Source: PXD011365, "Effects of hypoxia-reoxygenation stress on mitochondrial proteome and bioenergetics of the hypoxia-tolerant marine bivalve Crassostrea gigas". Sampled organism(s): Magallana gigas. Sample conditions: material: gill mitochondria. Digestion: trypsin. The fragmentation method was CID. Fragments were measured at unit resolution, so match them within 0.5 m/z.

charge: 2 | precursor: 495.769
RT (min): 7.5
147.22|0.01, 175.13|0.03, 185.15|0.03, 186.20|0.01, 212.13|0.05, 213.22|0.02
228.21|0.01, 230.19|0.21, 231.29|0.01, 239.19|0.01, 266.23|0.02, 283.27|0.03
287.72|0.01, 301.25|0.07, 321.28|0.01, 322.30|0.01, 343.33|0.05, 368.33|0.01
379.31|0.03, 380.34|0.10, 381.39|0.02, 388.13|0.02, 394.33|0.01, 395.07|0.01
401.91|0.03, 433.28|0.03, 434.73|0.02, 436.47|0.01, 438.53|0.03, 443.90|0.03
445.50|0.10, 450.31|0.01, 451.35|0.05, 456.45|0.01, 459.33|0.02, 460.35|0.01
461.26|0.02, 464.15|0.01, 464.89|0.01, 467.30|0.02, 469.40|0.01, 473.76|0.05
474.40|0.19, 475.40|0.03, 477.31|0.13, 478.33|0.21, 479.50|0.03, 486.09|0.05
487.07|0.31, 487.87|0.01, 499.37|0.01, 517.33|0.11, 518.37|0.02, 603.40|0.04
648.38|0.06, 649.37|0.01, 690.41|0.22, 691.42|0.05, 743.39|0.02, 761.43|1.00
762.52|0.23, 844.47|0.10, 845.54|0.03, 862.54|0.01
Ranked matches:
  TKASEMPVK, 0.99
Modified residues: none | Elemental formula: C42H75N11O14S | Monoisotopic mass: 989.5216 Da | Share of listed intensity explained: 70% | Protein: Uncharacterized protein (A0A8W8HW99) | Position in protein: 108-116
Annotation: b2-H2O 212.13; b2 230.19; b3-H2O 283.27; b3 301.25; y3 343.33; y8(2+) 445.50; y4 474.40; y4 13C 475.40; p-H2O(2+) 487.07; b5 517.33; b5 13C 518.37; y5 603.40; b6 648.38; b6 13C 649.37; y6 690.41; y6 13C 691.42; y7 761.43; y7 13C 762.52; b8 844.47; b8 13C 845.54